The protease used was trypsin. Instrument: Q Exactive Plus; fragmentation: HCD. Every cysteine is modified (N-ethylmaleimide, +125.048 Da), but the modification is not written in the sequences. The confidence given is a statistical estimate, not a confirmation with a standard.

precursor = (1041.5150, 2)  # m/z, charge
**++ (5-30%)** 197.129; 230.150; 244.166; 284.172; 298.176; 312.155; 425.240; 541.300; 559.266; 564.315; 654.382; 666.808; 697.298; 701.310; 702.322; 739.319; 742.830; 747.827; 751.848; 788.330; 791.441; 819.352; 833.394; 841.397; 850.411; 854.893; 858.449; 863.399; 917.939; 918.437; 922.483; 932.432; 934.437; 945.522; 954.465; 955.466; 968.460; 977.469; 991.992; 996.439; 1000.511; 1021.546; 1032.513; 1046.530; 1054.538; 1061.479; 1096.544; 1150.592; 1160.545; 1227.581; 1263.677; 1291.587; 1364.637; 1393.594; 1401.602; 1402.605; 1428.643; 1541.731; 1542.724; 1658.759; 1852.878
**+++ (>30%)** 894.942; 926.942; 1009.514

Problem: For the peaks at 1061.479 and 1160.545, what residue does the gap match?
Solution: The spacing of 99.066 matches valine (V), whose residue mass is 99.068.

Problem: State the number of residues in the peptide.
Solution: Length: 17 residues.

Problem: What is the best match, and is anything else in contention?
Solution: TKPVDLHMVELMEM[Oxidation]QHK (95%)

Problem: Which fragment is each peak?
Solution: 926.942 y15++ | 1009.514 prec-CH4SO++ | 894.942 y15-CH4SO++ | 1032.513 prec-H2O++ | 1291.587 y10+ | 541.300 b5+ | 1428.643 y11+ | 968.460 b16++ | 1542.724 y12+ isotope | 791.441 b7+ | 312.155 internal-PVD | 1160.545 y9+ | 197.129 internal-PV | 922.483 b8+ | 918.437 y15-NH3++ | 284.172 y2+ | 1061.479 y8+ | 1541.731 y12+ | 425.240 internal-PVDL | 230.150 b2+ | 654.382 b6+ | 917.939 y15-H2O++ | 1150.592 b10+ | 559.266 y4+ | 1263.677 b11+ | 819.352 y6+ | 1021.546 b9+ | 1096.544 y9-CH4SO+ | 932.432 y7+ | 1227.581 y10-CH4SO+ | 1852.878 y15+

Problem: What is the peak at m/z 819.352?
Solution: At m/z 819.352: y6+, corresponding to the last 6 residues (MEMQHK), charge 1+.

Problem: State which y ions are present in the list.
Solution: y2, y4, y6, y7, y8, y9, y10, y11, y12 and y15.

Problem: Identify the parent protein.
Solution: Chaperonin containing TCP1 subunit 6 (CCT6, Q9VXQ5), residues 185 to 201.

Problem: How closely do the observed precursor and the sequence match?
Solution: Since the calculated m/z is 1041.5127, the error works out to +2.2 ppm.